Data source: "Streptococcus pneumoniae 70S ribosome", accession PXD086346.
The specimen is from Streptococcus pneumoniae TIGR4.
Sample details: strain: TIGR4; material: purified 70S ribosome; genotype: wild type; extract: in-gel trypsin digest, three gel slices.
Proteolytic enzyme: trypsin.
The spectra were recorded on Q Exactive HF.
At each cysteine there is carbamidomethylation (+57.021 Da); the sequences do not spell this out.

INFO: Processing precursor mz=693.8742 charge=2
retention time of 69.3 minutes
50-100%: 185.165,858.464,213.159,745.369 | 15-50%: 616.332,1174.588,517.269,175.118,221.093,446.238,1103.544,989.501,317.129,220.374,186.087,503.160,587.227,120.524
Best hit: LVANMLEVAGVDR
Estimated confidence: 99%
Mods: none; Elemental formula: C59H103N17O19S; Calculated monoisotopic mass: 1385.7337 Da; Matched intensity: 76%; Bonds covered: 8 of 12; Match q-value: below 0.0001; Stretches of unproven order: L1-V2, L6-E7, G10-D12
Assignments: 185.165 is a2, 858.464 is y8, 213.159 is b2, 616.332 is y6, 1174.588 is y11, 517.269 is y5, 175.118 is y1, 446.238 is y4, 1103.544 is y10, 989.501 is y9, 317.129 is int. ANM, 186.087 is int. AN